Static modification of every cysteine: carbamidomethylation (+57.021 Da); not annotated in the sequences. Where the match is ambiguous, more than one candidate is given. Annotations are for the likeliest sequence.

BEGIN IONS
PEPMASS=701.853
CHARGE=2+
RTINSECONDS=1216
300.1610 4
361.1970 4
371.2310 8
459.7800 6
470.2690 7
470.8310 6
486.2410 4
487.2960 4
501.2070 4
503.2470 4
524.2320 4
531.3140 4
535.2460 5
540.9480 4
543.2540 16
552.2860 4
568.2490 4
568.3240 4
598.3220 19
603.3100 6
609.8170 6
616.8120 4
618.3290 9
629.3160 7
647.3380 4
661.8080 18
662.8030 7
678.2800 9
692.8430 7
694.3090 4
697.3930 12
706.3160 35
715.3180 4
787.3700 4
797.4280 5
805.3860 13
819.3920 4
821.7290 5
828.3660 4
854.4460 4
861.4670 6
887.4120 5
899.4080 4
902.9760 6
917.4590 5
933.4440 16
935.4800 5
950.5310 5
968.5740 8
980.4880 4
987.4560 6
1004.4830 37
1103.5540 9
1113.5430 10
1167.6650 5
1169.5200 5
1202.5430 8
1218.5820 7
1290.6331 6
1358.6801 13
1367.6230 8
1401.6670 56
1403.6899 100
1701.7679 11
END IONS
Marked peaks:
300.1610: b3
470.2690: b5
543.2540: y5
552.2860: y10^2
598.3220: b6
692.8430: precursor-18^2
697.3930: b7
706.3160: y6
787.3700: y7-18
805.3860: y7
933.4440: y8
987.4560: y9-17
1004.4830: y9
1103.5540: y10
1218.5820: y11
Potential peptides: {"IADVAQVYTQHAS": "99%"}
PTMs: none; Formula: C61H95N17O21; Share of listed intensity explained: 31%; Backbone bonds with an ion: 7 of 12; Observed mass: 1401.691 Da; Stretches of unproven order: I1-A2, T9-S13

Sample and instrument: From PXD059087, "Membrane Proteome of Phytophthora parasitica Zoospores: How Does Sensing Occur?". Sampled organism(s): Phytophthora nicotianae. Experimental condition: material: zoospore flagella membrane fraction; time: zoospore stage; medium: V8 liquid medium, then 2% water agar for 7 days, zoospores released in water; extract: membrane-enriched (Mem-PER), SDS-PAGE gel band in-gel tryptic digest. For digestion, trypsin was used. Instrument | timsTOF Pro.